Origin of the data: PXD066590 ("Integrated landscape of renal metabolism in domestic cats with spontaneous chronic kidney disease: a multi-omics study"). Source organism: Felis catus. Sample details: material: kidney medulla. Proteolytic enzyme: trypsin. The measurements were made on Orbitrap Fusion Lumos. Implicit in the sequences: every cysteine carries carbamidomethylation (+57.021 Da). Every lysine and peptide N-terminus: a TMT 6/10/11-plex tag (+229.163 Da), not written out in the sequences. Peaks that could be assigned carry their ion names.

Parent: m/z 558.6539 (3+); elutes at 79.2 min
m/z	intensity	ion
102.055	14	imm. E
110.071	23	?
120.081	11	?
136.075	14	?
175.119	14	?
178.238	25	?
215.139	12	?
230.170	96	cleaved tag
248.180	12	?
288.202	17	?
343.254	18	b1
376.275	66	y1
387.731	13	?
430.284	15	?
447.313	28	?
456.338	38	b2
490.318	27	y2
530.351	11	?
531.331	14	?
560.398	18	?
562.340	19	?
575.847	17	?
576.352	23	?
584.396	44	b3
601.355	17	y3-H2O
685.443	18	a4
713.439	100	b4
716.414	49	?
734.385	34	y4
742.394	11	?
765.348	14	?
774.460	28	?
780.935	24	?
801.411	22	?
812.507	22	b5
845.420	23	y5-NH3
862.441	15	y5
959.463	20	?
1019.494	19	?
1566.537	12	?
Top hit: LLQEVQDENK (near certain, 99%)
Modifications: only the fixed ones
Explained intensity: 52%
Source protein: Ribosome receptor lysine/proline rich domain-containing protein (KTN1, A0ABI7YP03)
Position in protein: 939-948
Protein's organism: Felis catus
Neutral mass: 1672.940 Da
Stretches of unproven order: D7-E8